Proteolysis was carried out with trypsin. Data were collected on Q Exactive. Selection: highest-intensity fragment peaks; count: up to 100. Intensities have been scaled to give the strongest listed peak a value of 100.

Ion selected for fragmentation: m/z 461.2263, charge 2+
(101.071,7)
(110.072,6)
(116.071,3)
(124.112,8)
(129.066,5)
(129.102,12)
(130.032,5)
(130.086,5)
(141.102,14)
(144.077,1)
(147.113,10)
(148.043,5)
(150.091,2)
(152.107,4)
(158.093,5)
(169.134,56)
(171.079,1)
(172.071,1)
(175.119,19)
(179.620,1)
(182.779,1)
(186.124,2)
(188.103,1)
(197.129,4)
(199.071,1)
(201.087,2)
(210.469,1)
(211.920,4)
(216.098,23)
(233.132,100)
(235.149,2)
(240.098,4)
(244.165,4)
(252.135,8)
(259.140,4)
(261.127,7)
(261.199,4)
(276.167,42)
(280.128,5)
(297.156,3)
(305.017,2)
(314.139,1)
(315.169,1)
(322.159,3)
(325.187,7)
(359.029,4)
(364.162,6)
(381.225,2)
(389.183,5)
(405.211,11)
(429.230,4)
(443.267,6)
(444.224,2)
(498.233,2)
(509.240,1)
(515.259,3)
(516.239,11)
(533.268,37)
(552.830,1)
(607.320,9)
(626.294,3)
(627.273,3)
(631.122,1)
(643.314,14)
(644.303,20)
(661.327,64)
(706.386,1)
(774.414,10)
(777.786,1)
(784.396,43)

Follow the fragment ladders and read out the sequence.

The 2+ precursor ion, m/z 461.2263, has neutral mass 920.438 Da.

y series, read from the C-terminus, starting from water plus a proton (19.018):
y1 175.119: +156.101 = R
y2 276.167: +101.048 = T
y3 405.211: +129.044 = E
y4 533.268: +128.057 = Q
y5 661.327: +128.059 = Q
y6 774.414: +113.087 = L/I
Remaining mass between the last y ion and MH+: 147.03 = M(+15.99)

Series: b; read from: N-terminus; start: a proton (1.007):
b2 261.127: +260.120 = possibly L/I + M(+15.99), or P + Y (order not shown)
b3 389.183: +128.056 = Q

The matched peptide reads M(+15.99)IQQETR and has a calculated mass of 920.439 Da. The masses do not tell L from I, so that choice is not read from the ladders.

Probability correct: 0.99
Assignments:
a2	233.132
y5	661.327
y2	276.167
y4	533.268
y5-17	644.303
y1	175.119
y5-18	643.314
y3	405.211
y4-17	516.239
y6	774.414
b2	261.127
imm Q	101.071
b3-64	325.187
b3	389.183
y1-17	158.093
b2-64	197.129
precursor-64^2	429.230
y2-17	259.140
y5-18^2	322.159
y4-18	515.259